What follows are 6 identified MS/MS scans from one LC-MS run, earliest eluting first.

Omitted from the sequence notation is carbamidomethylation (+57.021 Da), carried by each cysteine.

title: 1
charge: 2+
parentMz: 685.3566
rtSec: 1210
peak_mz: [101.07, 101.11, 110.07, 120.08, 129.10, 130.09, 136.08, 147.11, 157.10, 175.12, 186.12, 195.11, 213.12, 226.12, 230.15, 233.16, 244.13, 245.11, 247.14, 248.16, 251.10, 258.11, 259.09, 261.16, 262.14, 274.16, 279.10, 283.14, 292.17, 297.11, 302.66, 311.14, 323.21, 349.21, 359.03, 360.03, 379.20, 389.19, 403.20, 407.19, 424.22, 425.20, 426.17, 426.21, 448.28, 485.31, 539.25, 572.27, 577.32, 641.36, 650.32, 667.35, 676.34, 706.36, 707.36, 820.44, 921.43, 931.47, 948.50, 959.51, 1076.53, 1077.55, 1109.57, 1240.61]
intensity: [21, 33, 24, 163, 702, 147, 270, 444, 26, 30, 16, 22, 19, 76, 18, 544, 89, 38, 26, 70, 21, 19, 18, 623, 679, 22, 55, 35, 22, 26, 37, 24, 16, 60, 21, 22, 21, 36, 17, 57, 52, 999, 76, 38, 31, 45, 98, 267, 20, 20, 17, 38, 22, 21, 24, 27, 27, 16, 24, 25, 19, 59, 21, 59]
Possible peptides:
1) KYEQ(+0.98)LEEVTTK via the M+1 peak | 85%
Fragment assignments: y1 = 147.11, y2 = 248.16, y3 = 349.21, y4 = 448.28, y5 = 577.32, y6 = 706.36, y8 = 948.50, y9 = 1077.55, y10 = 1240.61, b2 = 292.17, b7 = 921.43, y1-H2O = 129.10, y1-NH3 = 130.09, y2-H2O = 230.15, y8-NH3 = 931.47, b2-H2O = 274.16, b3-H2O = 403.20, a1 = 101.11, precursor-NH3^2 = 676.34, immonium Y = 136.08

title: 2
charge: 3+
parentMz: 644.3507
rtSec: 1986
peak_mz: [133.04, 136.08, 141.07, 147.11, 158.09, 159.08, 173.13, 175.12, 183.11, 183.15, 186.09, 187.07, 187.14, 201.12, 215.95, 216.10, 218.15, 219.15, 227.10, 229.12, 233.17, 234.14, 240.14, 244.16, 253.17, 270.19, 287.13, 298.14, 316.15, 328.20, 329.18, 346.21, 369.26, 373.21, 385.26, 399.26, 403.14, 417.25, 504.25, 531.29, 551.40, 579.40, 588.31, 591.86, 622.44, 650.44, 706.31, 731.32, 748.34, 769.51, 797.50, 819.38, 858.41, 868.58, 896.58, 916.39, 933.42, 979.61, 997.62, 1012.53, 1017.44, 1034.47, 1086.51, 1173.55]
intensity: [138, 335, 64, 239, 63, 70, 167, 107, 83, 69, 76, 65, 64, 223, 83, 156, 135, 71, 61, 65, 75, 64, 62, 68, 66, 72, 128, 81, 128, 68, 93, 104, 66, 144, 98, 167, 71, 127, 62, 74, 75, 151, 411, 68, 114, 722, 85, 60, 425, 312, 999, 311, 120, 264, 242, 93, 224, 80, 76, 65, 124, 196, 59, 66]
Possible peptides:
1) LRVPIAFVTNACGNAQAK via the M+1 peak | 99%
Fragment assignments: y1 = 147.11, y2 = 218.15, y3 = 346.21, y4 = 417.25, y5 = 531.29, y6 = 588.31, y7 = 748.34, y8 = 819.38, y9 = 933.42, y10 = 1034.47, b2 = 270.19, b3 = 369.26, b5 = 579.40, b6 = 650.44, b7 = 797.50, b7^2 = 399.26, b8 = 896.58, b9 = 997.62, b11^2 = 591.86, y2-NH3 = 201.12, y3-H2O = 328.20, y3-NH3 = 329.18, y7-NH3 = 731.32, y9-NH3 = 916.39, y10-NH3 = 1017.44, b2-NH3 = 253.17, b9-H2O = 979.61, a5 = 551.40, a6 = 622.44, a7 = 769.51, a8 = 868.58, internal-NA-CO = 158.09, internal-NA = 186.09, internal-TN = 216.10, internal-TNA = 287.13, internal-NACG = 403.14, immonium C(cam) = 133.04

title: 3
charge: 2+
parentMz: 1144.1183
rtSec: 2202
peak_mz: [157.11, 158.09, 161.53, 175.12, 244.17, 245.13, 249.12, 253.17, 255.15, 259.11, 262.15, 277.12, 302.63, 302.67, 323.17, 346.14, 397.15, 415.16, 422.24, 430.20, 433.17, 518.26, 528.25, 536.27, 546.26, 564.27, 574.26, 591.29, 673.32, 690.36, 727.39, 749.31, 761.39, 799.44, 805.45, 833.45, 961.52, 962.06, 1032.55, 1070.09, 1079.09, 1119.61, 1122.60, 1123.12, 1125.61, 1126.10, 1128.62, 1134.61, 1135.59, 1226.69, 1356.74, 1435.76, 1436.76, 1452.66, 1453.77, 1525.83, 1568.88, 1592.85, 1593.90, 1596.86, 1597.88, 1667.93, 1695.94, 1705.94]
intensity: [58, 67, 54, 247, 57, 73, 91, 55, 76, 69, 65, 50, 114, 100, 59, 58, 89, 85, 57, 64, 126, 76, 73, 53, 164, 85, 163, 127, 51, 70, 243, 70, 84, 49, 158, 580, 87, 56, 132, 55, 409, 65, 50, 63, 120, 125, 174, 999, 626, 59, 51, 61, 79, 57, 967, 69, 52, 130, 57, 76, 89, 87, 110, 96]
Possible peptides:
1) EFSSIIRPPQVASLAVGSGQSR via the M+1 peak | 99%
Fragment assignments: y1 = 175.12, y2 = 262.15, y6 = 591.29, y7 = 690.36, y8 = 761.39, y10 = 961.52, y11 = 1032.55, y14 = 1356.74, y15 = 1453.77, y15^2 = 727.39, y16^2 = 805.45, y19^2 = 962.06, y21^2 = 1079.09, b2 = 277.12, b5 = 564.27, b7 = 833.45, b14 = 1525.83, b15 = 1596.86, b16 = 1695.94, y1-H2O = 157.11, y1-NH3 = 158.09, y2-NH3 = 245.13, y4-NH3 = 430.20, y6-NH3 = 574.26, y7-NH3 = 673.32, y15-H2O = 1435.76, y15-NH3 = 1436.76, y16-NH3 = 1592.85, y17-NH3 = 1705.94, y21-H2O^2 = 1070.09, b2-H2O = 259.11, b3-H2O = 346.14, b4-H2O = 433.17, b5-H2O = 546.26, a2 = 249.12, a5 = 536.27, a15 = 1568.88, precursor-H2O^2 = 1134.61, internal-PPQ = 323.17, internal-PPQV = 422.24, b15+i = 1597.88

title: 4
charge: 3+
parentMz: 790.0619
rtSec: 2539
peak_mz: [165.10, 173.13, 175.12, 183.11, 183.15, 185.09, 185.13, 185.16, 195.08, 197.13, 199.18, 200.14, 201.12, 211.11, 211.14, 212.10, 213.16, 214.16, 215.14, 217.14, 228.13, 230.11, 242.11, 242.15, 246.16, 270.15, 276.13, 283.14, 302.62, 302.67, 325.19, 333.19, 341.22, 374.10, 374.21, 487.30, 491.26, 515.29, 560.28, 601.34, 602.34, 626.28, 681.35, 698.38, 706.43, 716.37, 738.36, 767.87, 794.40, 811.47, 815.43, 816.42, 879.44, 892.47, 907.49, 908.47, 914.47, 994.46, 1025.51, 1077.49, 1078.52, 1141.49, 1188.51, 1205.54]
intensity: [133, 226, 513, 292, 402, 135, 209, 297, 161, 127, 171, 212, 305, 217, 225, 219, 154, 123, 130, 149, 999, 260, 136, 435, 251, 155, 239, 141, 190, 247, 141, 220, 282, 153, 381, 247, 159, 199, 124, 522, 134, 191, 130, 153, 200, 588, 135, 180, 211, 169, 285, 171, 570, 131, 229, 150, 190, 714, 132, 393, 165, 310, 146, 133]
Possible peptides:
1) LNLQTQLSSLQM(+15.99)DYDNLQAR via the M+1 peak | 99%
Fragment assignments: y1 = 175.12, y2 = 246.16, y3 = 374.21, y4 = 487.30, y5 = 601.34, y6 = 716.37, y7 = 879.44, y8 = 994.46, y9 = 1141.49, b2 = 228.13, b3 = 341.22, b6 = 698.38, b7 = 811.47, y9-CH4SO = 1077.49, y10-H2O^2 = 626.28, b2-NH3 = 211.11, b6-NH3 = 681.35, a2 = 200.14, internal-LS-CO = 173.13, internal-LS-H2O = 183.11, internal-LS = 201.12, internal-QT-H2O = 212.10, internal-LQ-CO = 214.16, internal-QT = 230.11, internal-LQ = 242.15

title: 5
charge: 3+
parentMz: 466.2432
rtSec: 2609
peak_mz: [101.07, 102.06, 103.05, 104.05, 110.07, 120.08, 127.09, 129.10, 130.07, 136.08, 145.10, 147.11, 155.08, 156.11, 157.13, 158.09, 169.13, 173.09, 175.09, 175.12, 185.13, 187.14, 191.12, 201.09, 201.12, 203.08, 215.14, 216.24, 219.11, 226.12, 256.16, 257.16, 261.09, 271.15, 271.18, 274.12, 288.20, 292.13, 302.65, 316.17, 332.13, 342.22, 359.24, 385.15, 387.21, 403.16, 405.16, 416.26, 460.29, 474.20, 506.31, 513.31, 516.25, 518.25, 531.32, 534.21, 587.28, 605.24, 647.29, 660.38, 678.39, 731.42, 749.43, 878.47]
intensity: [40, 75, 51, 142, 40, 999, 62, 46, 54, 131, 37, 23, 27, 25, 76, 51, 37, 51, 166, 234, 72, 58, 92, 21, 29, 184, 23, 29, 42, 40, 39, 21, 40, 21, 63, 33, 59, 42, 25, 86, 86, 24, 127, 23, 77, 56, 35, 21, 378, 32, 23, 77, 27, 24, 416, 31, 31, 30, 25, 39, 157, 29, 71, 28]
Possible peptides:
1) MAIAMEAFATALR via the M+1 peak | 99%
Fragment assignments: y1 = 175.12, y2 = 288.20, y3 = 359.24, y4 = 460.29, y5 = 531.32, y6 = 678.39, y7 = 749.43, y8 = 878.47, b2 = 203.08, b3 = 316.17, b4 = 387.21, b5 = 518.25, b6 = 647.29, y1-NH3 = 158.09, y2-NH3 = 271.18, y5-H2O = 513.31, y5-H2O^2 = 257.16, y6-H2O = 660.38, y7-H2O = 731.42, a2 = 175.09, internal-AT-CO = 145.10, internal-AT-H2O = 155.08, internal-AI-CO = 157.13, internal-AT = 173.09, internal-AI = 185.13, internal-AF-CO = 191.12, internal-EA = 201.09, internal-AF = 219.11, internal-AIA = 256.16, internal-ME = 261.09, internal-AME = 332.13, internal-AMEA = 403.16, immonium E = 102.06, immonium M = 104.05, immonium F = 120.08

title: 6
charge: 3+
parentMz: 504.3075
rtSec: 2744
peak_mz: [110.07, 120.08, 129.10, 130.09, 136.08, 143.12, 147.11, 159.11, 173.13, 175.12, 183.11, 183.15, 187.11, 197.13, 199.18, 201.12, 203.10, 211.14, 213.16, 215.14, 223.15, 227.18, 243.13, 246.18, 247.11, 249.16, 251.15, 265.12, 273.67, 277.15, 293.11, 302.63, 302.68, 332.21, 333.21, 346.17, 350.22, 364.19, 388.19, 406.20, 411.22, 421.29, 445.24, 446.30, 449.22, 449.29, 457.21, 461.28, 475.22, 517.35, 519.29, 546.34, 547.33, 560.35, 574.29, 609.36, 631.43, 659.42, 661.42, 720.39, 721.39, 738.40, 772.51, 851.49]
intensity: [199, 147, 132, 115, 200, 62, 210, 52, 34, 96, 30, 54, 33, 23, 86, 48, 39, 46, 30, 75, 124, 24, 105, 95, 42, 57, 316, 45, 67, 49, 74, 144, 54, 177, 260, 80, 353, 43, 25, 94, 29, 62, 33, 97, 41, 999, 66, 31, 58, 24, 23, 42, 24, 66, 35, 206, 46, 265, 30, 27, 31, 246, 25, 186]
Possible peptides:
1) HLVVPLLEYLSVK via the M+1 peak | 99%
Fragment assignments: y1 = 147.11, y2 = 246.18, y3 = 333.21, y4 = 446.30, y5 = 609.36, y6 = 738.40, y7 = 851.49, b2 = 251.15, b3 = 350.22, b4 = 449.29, b5 = 546.34, b5^2 = 273.67, b6 = 659.42, b7 = 772.51, y1-H2O = 129.10, y1-NH3 = 130.09, y4-NH3^2 = 215.14, y6-H2O = 720.39, b3-H2O = 332.21, a2 = 223.15, a4 = 421.29, a6 = 631.43, internal-SV-CO = 159.11, internal-LS-CO = 173.13, internal-LS-H2O = 183.11, internal-PL-CO = 183.15, internal-SV = 187.11, internal-VP = 197.13, internal-LL-CO = 199.18, internal-LS = 201.12, internal-PL = 211.14, internal-LV = 213.16, internal-LL = 227.18, internal-LE = 243.13, internal-YL-CO = 249.16, internal-EY-CO = 265.12, internal-YL = 277.15, internal-EY = 293.11, internal-YLS-H2O = 346.17, internal-YLS = 364.19, internal-LEY-H2O = 388.19, internal-LEY = 406.20, immonium H = 110.07, immonium Y = 136.08, y6-H2O+i = 721.39

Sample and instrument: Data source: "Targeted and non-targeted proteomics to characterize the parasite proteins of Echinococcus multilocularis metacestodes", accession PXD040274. Derived from Echinococcus multilocularis. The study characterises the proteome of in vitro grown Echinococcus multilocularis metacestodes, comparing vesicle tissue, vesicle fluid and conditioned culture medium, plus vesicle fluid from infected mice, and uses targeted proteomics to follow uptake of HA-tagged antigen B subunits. Experimental condition: material: metacestode vesicle tissue; method: nanoLC C18, Q Exactive, data-dependent label-free. Digested with trypsin. Fragmentation was carried out by HCD.